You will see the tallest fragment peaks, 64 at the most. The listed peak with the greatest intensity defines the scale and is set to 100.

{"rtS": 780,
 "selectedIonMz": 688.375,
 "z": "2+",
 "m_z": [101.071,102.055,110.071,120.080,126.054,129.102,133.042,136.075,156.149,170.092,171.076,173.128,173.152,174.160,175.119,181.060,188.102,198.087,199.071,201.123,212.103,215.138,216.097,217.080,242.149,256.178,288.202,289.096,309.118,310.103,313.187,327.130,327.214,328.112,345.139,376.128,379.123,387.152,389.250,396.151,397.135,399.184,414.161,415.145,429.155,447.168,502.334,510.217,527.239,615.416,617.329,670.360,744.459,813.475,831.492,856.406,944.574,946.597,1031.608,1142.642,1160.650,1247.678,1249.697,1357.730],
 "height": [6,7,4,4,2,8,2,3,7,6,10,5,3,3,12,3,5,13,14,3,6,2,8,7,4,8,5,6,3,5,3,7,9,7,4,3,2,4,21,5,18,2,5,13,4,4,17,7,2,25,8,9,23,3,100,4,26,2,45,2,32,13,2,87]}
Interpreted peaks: 831.49 [y7+] | 1031.61 [y9+] | 1160.65 [y10+] | 944.57 [y8+] | 615.42 [y5+] | 744.46 [y6+] | 389.25 [y3+] | 502.33 [y4+] | 199.07 [b2-NH3+] | 415.15 [b4-NH3+] | 1247.68 [y11+] | 198.09 [b2-H2O+] | 175.12 [y1+] | 216.10 [b2+] | 217.08 [int SE] | 327.13 [b3-H2O+] | 102.06 [Imm-E] | 328.11 [b3-NH3+] | 101.07 [a1+] | 173.13 [int SL-CO] | 188.10 [a2+] | 414.16 [b4-H2O+] | 288.20 [y2+] | 345.14 [b3+] | 856.41 [b8-H2O+] | 201.12 [int SL] | 813.48 [y7-H2O+] | 215.14 [int IT] | 527.24 [b5-H2O+] | 1142.64 [y10-H2O+]
Possible sequences:
- QSESLSELITLR (near certain)
Chemical formula: C58H102N16O22
Calculated mass: 1374.7355 Da
Bonds covered: 11 of 11
Residues the ladder does not order: none

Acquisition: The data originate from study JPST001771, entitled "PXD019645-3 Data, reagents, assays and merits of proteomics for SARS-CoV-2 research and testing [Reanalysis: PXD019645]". Conditions of this sample: material: cells. The digesting enzyme was trypsin. Which instrument? Orbitrap Fusion Lumos.